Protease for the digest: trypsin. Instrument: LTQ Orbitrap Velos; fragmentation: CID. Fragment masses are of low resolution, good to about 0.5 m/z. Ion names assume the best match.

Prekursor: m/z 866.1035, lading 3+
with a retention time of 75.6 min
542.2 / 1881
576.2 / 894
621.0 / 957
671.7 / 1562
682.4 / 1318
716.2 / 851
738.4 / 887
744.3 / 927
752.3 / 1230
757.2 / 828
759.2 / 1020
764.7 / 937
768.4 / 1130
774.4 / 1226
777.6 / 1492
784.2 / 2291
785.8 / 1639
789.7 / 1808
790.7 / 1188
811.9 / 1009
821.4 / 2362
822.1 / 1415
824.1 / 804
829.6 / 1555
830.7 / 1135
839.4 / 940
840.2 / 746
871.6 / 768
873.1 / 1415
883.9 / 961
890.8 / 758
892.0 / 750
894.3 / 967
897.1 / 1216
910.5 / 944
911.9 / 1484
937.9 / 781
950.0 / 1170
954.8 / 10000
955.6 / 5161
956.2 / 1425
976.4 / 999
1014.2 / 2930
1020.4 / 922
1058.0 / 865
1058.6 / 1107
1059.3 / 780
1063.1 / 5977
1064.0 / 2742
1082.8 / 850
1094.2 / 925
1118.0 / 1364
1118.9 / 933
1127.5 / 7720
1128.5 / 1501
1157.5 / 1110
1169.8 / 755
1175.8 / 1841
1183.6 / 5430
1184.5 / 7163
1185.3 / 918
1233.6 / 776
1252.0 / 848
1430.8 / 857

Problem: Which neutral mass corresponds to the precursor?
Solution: The m/z less the proton mass (1.00728), all multiplied by 3, is 2595.289 Da.

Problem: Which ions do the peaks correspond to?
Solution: {"738.4": "y6+", "839.4": "y7+ +T", "1169.8": "y10+ +SNE", "764.7": "y13++ +VKM", "954.8": "y17++", "1127.5": "y20++ +ESE", "1183.6": "y21++ +I", "789.7": "y21+++", "1233.6": "y22++ +V", "1157.5": "b21++", "768.4": "b7-H2O+"}

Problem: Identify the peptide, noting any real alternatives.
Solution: MVIESEPIGIVKMSNETGYPHHK, 0.99

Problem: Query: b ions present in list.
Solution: b21.